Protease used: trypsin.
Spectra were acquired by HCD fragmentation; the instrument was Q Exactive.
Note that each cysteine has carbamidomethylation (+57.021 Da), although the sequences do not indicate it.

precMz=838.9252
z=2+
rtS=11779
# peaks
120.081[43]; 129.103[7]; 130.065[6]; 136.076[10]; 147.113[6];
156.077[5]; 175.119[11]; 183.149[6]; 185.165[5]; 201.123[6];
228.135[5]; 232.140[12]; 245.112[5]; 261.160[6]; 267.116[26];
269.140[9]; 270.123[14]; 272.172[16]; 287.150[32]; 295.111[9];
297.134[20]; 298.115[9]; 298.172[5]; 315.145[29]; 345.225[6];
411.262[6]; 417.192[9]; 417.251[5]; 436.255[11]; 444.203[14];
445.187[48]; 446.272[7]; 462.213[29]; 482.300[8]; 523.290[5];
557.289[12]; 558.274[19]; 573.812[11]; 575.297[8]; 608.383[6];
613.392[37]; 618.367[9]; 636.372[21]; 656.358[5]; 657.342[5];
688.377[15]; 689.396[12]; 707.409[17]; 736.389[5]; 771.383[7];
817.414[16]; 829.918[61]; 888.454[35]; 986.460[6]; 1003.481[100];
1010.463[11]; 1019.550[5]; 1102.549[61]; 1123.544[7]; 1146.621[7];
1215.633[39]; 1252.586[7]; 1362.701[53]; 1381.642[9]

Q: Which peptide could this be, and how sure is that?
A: QWFLVDAENQTLGR 0.99

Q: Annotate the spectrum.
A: 120.081 -> immonium F, 175.119 -> y1, 232.140 -> y2, 261.160 -> internal FL, 287.150 -> a2, 297.134 -> b2-H2O, 298.115 -> b2-NH3, 315.145 -> b2, 345.225 -> y3, 444.203 -> b3-H2O, 445.187 -> b3-NH3, 446.272 -> y4, 462.213 -> b3, 557.289 -> b4-H2O, 558.274 -> b4-NH3, 575.297 -> b4, 656.358 -> b5-H2O, 657.342 -> b5-NH3, 688.377 -> y6, 771.383 -> b6-H2O, 817.414 -> y7, 829.918 -> prec-H2O++, 888.454 -> y8, 986.460 -> y9-NH3, 1003.481 -> y9, 1102.549 -> y10, 1215.633 -> y11, 1362.701 -> y12

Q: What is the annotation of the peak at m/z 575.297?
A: m/z 575.297 is b4: the first 4 residues (QWFL), charge 1+.

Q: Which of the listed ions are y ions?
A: y1, y2, y3, y4, y6, y7, y8, y9, y10, y11 and y12.